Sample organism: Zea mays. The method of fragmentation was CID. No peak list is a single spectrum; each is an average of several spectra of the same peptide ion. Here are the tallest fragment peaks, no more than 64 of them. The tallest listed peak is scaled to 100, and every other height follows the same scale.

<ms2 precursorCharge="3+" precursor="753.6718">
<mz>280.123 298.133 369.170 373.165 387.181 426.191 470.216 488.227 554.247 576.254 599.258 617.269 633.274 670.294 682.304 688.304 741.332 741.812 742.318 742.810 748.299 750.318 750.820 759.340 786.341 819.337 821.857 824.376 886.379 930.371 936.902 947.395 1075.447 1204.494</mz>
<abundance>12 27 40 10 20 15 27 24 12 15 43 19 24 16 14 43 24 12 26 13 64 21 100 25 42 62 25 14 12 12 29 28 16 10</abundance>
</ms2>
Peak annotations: 298.133 (b3-H2O) | 369.170 (b4-H2O) | 373.165 (int(ATEA)) | 387.181 (b4) | 426.191 (int(PAQE)) | 470.216 (b5-H2O) | 488.227 (b5) | 554.247 (int(PAQEQ)) | 576.254 (y5) | 599.258 (b6-H2O) | 617.269 (b6) | 633.274 (y6) | 670.294 (b7-H2O) | 682.304 (y20+++) | 688.304 (b7) | 741.332 (b8-H2O) | 741.812 (y14-H2O++) | 748.299 (y7) | 750.820 (y14++) | 759.340 (b8) | 786.341 (y15++) | 819.337 (y8) | 821.857 (y16++) | 886.379 (y17++) | 930.371 (y9-NH3) | 936.902 (y18++) | 947.395 (y9) | 1075.447 (y10) | 1204.494 (y11)
Putative IDs:
1. (ac)-ATTATEAAPAQEQQAN(deam)GN(deam)GEQK (0.90)
2. (ac)-ATTATEAAPAQEQQAN(deam)GNGEQ(deam)K (0.05)
These differ only in where the modification sits.
Molecular formula: C90H143N27O41; Monoisotopic mass: 2257.9935 Da; Cleavages seen: 13 of 21; Protein match: Caffeoyl-CoA O-methyltransferase 1 (CCOAOMT1, Q9XGD6); Residues whose order the peaks leave open: A1-T2, T3-A4, P9-Q11, N18-K22